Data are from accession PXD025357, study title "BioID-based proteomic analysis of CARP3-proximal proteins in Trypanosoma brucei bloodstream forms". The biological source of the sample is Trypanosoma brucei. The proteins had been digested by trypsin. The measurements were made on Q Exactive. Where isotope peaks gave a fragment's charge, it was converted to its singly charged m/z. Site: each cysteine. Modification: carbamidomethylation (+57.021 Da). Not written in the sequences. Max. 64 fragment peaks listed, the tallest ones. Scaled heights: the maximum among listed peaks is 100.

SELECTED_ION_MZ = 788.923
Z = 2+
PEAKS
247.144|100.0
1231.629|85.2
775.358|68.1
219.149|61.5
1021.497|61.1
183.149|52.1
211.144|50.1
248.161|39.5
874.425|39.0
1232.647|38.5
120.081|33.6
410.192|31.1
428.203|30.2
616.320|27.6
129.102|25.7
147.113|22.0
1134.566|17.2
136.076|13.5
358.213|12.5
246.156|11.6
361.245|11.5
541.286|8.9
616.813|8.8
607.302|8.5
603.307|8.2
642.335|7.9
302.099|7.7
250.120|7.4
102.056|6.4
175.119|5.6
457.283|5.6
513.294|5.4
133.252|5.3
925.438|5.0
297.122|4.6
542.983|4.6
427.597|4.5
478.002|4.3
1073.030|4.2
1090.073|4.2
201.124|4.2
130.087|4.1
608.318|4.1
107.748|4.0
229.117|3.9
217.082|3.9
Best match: FVVPLFVGDEVEAR, secure
Modified residues: none
Explained intensity: 66%
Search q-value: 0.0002
From protein: MaoC-like dehydratase, putative (Tb08.29O9.70, Q580H9)
Observed mass: 1575.831 Da
Order not shown by the fragments: F1-V2, P4-L5, G8-D9, E10-E12
What each peak is:
102.056	imm. E
120.081	imm. F
175.119	y1
183.149	internal-PL-CO
201.124	internal-EV-CO
211.144	internal-PL
219.149	a2
229.117	internal-EV
246.156	y2
247.144	b2
302.099	internal-GDE
358.213	internal-PLF
457.283	internal-VPLF
603.307	y5
616.320	y11++
775.358	y7
874.425	y8
1021.497	y9
1231.629	y11